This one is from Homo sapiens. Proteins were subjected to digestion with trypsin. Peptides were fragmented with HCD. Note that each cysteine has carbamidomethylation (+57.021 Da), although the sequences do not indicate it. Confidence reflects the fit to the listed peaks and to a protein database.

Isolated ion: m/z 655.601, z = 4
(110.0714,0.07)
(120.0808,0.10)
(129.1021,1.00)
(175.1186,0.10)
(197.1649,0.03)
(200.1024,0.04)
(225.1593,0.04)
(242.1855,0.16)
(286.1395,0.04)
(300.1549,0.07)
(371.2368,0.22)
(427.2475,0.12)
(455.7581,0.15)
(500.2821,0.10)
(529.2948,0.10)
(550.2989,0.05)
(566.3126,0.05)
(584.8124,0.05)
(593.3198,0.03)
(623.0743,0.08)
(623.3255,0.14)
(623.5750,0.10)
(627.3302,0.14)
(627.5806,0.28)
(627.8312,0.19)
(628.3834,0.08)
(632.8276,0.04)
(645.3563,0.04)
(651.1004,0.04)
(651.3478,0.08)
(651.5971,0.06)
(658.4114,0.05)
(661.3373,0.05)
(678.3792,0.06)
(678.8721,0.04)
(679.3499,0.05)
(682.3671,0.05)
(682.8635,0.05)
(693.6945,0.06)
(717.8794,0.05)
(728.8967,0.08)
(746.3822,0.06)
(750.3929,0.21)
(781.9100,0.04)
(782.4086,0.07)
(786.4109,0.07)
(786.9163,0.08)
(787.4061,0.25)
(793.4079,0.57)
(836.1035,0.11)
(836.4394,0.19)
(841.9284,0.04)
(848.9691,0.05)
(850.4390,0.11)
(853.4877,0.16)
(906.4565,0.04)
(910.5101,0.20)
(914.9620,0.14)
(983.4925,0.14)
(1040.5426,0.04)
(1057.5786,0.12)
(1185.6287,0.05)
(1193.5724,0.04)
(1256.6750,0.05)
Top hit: LKEGLIHEQDTVAQFGPQKEPVR (confident)
Modified residues: none
Formula: C116H187N33O36
Monoisotopic mass: 2618.3816 Da
Cleavages seen: 18 of 22
Source protein: Gamma-tubulin complex component 5 (TUBGCP5, Q96RT8)
Residues: 855-877
Order taken from the database: E3-L5, P17-Q18, P21-V22
Peak labels: 793.4079 [y21(3+)] | 627.5806 [y22(4+) 13C] | 371.2368 [y3] | 750.3929 [b20(3+)] | 910.5101 [y8] | 627.8312 [y22(4+) 13C2] | 836.4394 [y22(3+) 13C] | 242.1855 [b2] | 853.4877 [y7] | 455.7581 [y8(2+)] | 983.4925 [y17(2+)] | 627.3302 [y22(4+)] | 914.9620 [y16(2+)] | 1057.5786 [y9] | 427.2475 [y7(2+)] | 850.4390 [y15(2+)] | 836.1035 [y22(3+)] | 120.0808 [immonium F] | 175.1186 [y1] | 500.2821 [y4] | 529.2948 [y9(2+)] | 628.3834 [y5] | 786.9163 [y14(2+) 13C] | 651.3478 [precursor-17(4+)] | 728.8967 [y13(2+)] | 300.1549 [internal-EGL] | 110.0714 [immonium H] | 782.4086 [b14(2+) 13C] | 786.4109 [y14(2+)] | 651.5971 [precursor-17(4+) 13C] | 693.6945 [y18(3+)] | 678.3792 [y12(2+)] | 682.8635 [b12(2+) 13C] | 682.3671 [b12(2+)] | 584.8124 [y10-17(2+)] | 717.8794 [b13(2+)] | 1256.6750 [y11] | 1185.6287 [y10] | 906.4565 [y16-17(2+)] | 841.9284 [y15-17(2+)] | 632.8276 [b11(2+)] | 1040.5426 [y9-17] | 651.1004 [precursor-18(4+)] | 225.1593 [b2-17] | 200.1024 [internal-AQ] | 781.9100 [b14(2+)] | 593.3198 [y10(2+)]